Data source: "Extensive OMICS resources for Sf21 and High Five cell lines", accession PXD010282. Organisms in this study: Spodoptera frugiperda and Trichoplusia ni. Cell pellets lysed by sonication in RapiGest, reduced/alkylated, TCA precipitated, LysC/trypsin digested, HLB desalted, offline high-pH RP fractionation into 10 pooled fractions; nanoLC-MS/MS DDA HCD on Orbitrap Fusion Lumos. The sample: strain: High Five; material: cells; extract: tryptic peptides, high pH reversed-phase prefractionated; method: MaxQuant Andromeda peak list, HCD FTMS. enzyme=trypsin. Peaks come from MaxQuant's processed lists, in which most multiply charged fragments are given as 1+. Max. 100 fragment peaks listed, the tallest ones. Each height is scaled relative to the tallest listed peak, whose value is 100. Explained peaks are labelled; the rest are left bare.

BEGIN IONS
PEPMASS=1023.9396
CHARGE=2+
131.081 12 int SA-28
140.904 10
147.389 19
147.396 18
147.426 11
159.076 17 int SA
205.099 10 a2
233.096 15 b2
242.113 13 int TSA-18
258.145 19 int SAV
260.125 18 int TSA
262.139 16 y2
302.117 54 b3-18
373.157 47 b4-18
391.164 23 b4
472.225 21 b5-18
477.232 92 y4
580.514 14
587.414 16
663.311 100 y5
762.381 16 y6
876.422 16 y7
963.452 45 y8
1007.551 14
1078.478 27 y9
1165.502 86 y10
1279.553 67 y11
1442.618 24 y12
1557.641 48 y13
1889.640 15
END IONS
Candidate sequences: {"MTSAVDYNSN[Deamidated]SNVWSQDK": "98%"}
Molecular formula: C85H127N23O34S
Calculated monoisotopic mass: 2045.8636 Da
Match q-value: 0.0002
Precursor neutral mass: 2045.865 Da